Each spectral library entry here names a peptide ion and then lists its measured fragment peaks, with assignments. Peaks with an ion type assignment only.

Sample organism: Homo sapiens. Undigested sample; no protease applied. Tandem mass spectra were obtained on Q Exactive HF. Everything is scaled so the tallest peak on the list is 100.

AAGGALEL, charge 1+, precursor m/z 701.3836
BEGIN PEAKS
185.129 Th / 2 int. AL
186.088 Th / 3 int. AGG
229.130 Th / 2 a4
242.151 Th / 2 int. GAL
243.135 Th / 22 y2-H2O
257.125 Th / 17 b4
261.145 Th / 7 y2
299.172 Th / 10 int. GGAL
300.168 Th / 21 a5
310.152 Th / 2 b5-H2O
314.172 Th / 7 int. ALE
328.163 Th / 72 b5
356.219 Th / 3 y3-H2O
371.194 Th / 4 int. GALE
374.230 Th / 18 y3
413.252 Th / 57 a6
423.237 Th / 8 b6-H2O
441.247 Th / 100 b6
445.267 Th / 3 y4
502.289 Th / 3 y5
541.300 Th / 3 y6-H2O
542.295 Th / 26 a7
552.279 Th / 22 b7-H2O
559.310 Th / 15 y6
570.290 Th / 99 b7
612.337 Th / 3 y7-H2O
630.348 Th / 3 y7
683.375 Th / 20 precursor-H2O
END PEAKS
Probability: 0.99

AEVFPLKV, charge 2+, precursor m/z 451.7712
BEGIN PEAKS
102.055 Th / 6 imm. E
118.087 Th / 1 y1
120.081 Th / 11 imm. F
173.093 Th / 57 a2
183.150 Th / 7 int. PL-CO
201.088 Th / 82 b2
201.124 Th / 5 int. EV-CO
211.145 Th / 8 int. PL
219.150 Th / 13 int. VF-CO
229.119 Th / 2 int. EV
229.155 Th / 2 y2-NH3
242.187 Th / 4 int. LK
245.129 Th / 6 int. FP
246.182 Th / 37 y2
247.145 Th / 7 int. VF
272.161 Th / 2 a3
300.156 Th / 22 b3
339.240 Th / 31 int. PLK
344.198 Th / 5 int. VFP
358.214 Th / 7 int. FPL
359.266 Th / 6 y3
438.309 Th / 3 y4-H2O
447.225 Th / 2 b4
456.319 Th / 100 y4
457.282 Th / 2 int. VFPL
486.309 Th / 13 int. FPLK
603.388 Th / 79 y5
702.457 Th / 42 y6
813.489 Th / 4 y7-H2O
831.500 Th / 9 y7
END PEAKS
Probability: 0.99